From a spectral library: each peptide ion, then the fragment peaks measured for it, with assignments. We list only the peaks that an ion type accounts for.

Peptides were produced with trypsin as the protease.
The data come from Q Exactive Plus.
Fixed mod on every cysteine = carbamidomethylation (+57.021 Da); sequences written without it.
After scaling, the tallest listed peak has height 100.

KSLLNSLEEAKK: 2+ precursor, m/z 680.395
102.055 7 imm E
129.102 100 y1-H2O
130.086 9 y1-NH3
147.113 20 y1
346.245 8 y3
442.305 5 b4
804.442 8 y7
918.475 31 y8
1014.532 10 b9
1031.564 19 y9
1085.586 8 b10
1144.640 6 y10
1231.677 24 y11
Posterior probability: 0.99

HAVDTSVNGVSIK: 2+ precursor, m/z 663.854
110.071 79 imm H
129.102 18 y1-H2O
147.112 17 y1
181.108 57 a2
209.103 100 b2
290.161 34 b3-H2O
347.227 13 y3
423.195 12 b4
904.503 17 y9
1019.539 33 y10
1118.597 38 y11
1189.631 21 y12
Posterior probability: 0.99

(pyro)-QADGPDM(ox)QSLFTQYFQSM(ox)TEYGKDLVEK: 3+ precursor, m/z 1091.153
230.112 24 int(TQ)
258.144 55 y2-H2O
270.108 23 a3
276.100 17 int(M(ox)Q)
276.154 43 y2
355.123 17 b4
360.121 20 int(PDM(ox))
375.223 20 y3
377.184 16 int(FTQ)
385.135 17 int(DGPD)
393.176 13 int(TQY)
417.145 23 int(GPDM(ox))
488.309 40 y4
549.192 75 b6-H2O
567.202 100 b6
603.333 24 y5
696.228 37 b7-H2O
714.238 16 b7
788.448 54 y7
911.325 18 b9-H2O
951.513 49 y8
1041.994 16 y17(2+)
1080.567 16 y9
1115.509 14 y18(2+)
1181.617 30 y10
1215.560 14 y20(2+)
1351.676 43 y12-CH4SO
1415.673 57 y12
1690.786 56 y14
Posterior probability: 0.99

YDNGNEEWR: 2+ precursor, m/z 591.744
136.076 100 imm Y
175.119 11 y1
251.102 7 a2
279.097 7 b2
361.196 21 y2
490.242 6 y3
790.350 6 y6
904.381 31 y7
1002.381 19 y8-NH3
1019.407 23 y8
Posterior probability: 0.99

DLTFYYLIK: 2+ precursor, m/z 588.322
84.081 12 imm K-NH3
86.097 47 imm L/I
120.081 22 imm F
129.102 8 y1-H2O
130.087 5 y1-NH3
136.075 24 imm Y
147.112 16 y1
201.123 100 a2
229.117 19 b2
260.195 8 y2
327.134 8 int(YY)
412.182 15 int(TFY)
440.217 6 int(YYL)
474.202 13 int(FYY)
536.342 7 y4
699.404 16 y5
846.468 14 y6
947.512 18 y7
Posterior probability: 0.99